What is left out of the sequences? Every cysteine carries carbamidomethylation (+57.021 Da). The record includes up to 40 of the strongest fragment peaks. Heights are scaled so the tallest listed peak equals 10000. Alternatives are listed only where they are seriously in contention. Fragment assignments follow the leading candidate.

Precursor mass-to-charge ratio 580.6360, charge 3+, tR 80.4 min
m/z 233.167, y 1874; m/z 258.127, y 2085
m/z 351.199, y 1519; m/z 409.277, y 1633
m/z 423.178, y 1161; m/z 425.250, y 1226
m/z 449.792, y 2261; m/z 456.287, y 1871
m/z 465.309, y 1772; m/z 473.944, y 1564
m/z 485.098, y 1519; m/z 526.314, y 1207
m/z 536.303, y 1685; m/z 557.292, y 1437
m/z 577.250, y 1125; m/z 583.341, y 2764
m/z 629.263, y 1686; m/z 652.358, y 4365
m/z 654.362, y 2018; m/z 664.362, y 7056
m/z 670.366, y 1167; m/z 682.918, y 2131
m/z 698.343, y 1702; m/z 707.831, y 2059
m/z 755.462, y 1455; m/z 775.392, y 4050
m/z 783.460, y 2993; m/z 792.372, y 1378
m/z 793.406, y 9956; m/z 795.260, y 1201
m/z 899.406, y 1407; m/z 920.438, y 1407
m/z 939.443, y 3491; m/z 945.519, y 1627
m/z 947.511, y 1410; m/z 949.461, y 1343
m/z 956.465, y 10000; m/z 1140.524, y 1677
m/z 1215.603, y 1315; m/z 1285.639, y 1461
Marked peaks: y4 = 536.303; y5 = 664.362; y6 = 793.406; y7 = 956.465; y10 = 1285.639; b5 = 583.341; b6 = 670.366; b7 = 783.460; y6-H2O = 775.392; y7-NH3 = 939.443; y11-H2O++ = 698.343; b6-H2O = 652.358; a7 = 755.462
Likeliest peptide: LLVQESIYEQFIEK at M+1
Match confidence: 90%
PTMs: none
Elemental formula: C81H127N17O25
Calculated mass: 1737.9189 Da
Explained intensity: 55%
Cleavages seen: 7 of 13

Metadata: Proteins were digested with trypsin. The peptides were measured on timsTOF Pro.